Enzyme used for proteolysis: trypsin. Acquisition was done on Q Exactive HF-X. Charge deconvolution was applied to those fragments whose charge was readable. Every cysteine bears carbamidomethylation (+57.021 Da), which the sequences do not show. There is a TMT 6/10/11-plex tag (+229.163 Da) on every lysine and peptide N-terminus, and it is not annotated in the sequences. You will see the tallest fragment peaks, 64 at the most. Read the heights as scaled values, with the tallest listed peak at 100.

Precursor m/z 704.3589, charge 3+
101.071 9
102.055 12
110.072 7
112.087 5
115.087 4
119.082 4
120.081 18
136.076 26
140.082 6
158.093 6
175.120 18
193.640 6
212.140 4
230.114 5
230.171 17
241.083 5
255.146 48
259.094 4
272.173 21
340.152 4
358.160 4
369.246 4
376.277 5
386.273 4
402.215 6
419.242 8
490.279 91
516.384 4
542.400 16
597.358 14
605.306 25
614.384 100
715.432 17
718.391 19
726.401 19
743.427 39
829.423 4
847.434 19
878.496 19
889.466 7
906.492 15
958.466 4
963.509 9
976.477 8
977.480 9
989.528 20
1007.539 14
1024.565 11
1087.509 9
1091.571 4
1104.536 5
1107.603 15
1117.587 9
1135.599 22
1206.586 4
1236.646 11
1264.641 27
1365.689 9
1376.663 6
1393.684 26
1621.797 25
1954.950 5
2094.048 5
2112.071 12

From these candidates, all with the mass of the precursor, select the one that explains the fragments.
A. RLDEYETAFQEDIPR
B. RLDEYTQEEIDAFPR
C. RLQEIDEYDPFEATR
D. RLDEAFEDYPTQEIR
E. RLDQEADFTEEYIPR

B.

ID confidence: 0.99
Assigned peaks: 101.071 (Imm-Q), 102.055 (Imm-E), 112.087 (Imm-R-NH3), 120.081 (Imm-F), 136.076 (Imm-Y), 158.093 (y1-NH3), 175.120 (y1), 193.640 (b1²⁺), 230.114 (internal-TQ), 230.171 (whole tag), 241.083 (internal-EE-H2O), 255.146 (y2-NH3), 259.094 (internal-EE), 272.173 (y2), 340.152 (internal-LDE-H2O), 358.160 (internal-LDE), 386.273 (b1), 402.215 (y3-NH3), 419.242 (y3), 490.279 (y4), 597.358 (b3-NH3), 605.306 (y5), 614.384 (b3), 715.432 (a4), 718.391 (y6), 726.401 (b4-NH3), 743.427 (b4), 829.423 (y7-H2O), 847.434 (y7), 878.496 (a5), 889.466 (b5-NH3), 906.492 (b5), 958.466 (y8-H2O), 976.477 (y8), 977.480 (y8 M+1), 989.528 (b6-H2O), 1007.539 (b6), 1087.509 (y9-NH3), 1104.536 (y9), 1107.603 (a7), 1117.587 (b7-H2O), 1135.599 (b7), 1236.646 (a8), 1264.641 (b8), 1365.689 (a9), 1376.663 (b9-NH3), 1393.684 (b9), 1621.797 (b11)